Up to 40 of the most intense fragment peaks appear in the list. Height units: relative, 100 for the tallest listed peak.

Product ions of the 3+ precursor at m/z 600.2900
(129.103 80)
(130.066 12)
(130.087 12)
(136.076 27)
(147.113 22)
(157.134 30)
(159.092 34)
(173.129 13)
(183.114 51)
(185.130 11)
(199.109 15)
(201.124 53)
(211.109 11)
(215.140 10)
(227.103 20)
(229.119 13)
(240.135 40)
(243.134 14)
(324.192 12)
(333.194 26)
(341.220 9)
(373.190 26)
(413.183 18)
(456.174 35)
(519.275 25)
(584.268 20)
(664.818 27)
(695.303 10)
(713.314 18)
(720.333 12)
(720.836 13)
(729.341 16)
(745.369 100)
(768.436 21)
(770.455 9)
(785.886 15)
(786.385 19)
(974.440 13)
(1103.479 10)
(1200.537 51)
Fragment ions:
  129.10 y1-18
  130.09 y1-17
  147.11 y1
  159.09 immonium W
  199.11 int. PE-28
  201.12 a2
  211.11 b2-18
  215.14 int. IE-28
  227.10 int. PE
  229.12 b2
  243.13 int. IE
  324.19 b3-18
  333.19 y2
  373.19 y5^2
  413.18 int. PEW
  456.17 int. PEND
  519.28 y3
  664.82 y10^2
  720.33 y11-18^2
  720.84 y11-17^2
  729.34 y11^2
  745.37 y5
  785.89 y12^2
  786.39 y12^2 13C
  974.44 y7
  1103.48 y8
  1200.54 y9
Call: EVIEKPENDPEWWK (90%)
Modified residues: none | Explained intensity: 72% | Bonds covered: 10 of 13 | Protein match: Cytoplasmic protein NCK2 (NCK2, O43639) | Location: 223-236 | Protein's organism: Homo sapiens | Measured neutral mass: 1797.848 Da

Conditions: Sample from Homo sapiens. The method of fragmentation was HCD.